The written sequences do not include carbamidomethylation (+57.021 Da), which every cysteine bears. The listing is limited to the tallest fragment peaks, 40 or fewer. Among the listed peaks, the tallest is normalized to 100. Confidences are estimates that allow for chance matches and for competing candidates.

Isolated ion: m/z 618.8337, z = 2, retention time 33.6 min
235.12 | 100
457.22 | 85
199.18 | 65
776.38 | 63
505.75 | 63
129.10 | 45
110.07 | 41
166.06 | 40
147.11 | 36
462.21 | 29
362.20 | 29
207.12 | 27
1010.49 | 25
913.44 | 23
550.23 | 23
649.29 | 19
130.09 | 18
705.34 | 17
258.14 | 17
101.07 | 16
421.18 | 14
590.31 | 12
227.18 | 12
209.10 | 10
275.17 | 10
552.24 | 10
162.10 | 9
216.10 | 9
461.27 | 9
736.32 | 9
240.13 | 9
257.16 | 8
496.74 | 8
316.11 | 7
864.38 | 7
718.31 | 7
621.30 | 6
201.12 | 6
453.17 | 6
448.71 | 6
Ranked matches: {"LLPHADEVSQK": "99%"}
Elemental formula: C54H89N15O18
Calculated mass: 1235.6510 Da
Precursor error: +1.5 ppm
Share of listed intensity explained: 80%
Bond coverage: 8 of 10
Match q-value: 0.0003
Observed mass: 1235.653 Da
Stretches of unproven order: H4-A5
Peak labels:
235.12 | 100 (int. PH)
457.22 | 85 (y8++)
199.18 | 65 (a2)
776.38 | 63 (none)
505.75 | 63 (y9++)
129.10 | 45 (y1-H2O)
110.07 | 41 (imm H)
166.06 | 40 (none)
147.11 | 36 (y1)
462.21 | 29 (none)
362.20 | 29 (y3)
207.12 | 27 (int. PH-CO)
1010.49 | 25 (y9)
913.44 | 23 (y8)
550.23 | 23 (int. PHADE)
649.29 | 19 (int. PHADEV)
130.09 | 18 (y1-NH3)
705.34 | 17 (y6)
258.14 | 17 (y2-NH3)
101.07 | 16 (imm Q)
421.18 | 14 (int. PHAD)
590.31 | 12 (y5)
227.18 | 12 (b2)
209.10 | 10 (int. HA)
275.17 | 10 (y2)
552.24 | 10 (none)
162.10 | 9 (none)
216.10 | 9 (int. SQ)
461.27 | 9 (y4)
736.32 | 9 (none)
240.13 | 9 (none)
257.16 | 8 (y2-H2O)
496.74 | 8 (y9-H2O++)
316.11 | 7 (int. ADE)
864.38 | 7 (none)
718.31 | 7 (none)
621.30 | 6 (none)
201.12 | 6 (none)
453.17 | 6 (int. HADE)
448.71 | 6 (y8-NH3++)

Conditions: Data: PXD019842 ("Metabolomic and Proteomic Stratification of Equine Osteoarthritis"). Source species: Equus caballus. Protein cleavage by trypsin. Which instrument? Q Exactive.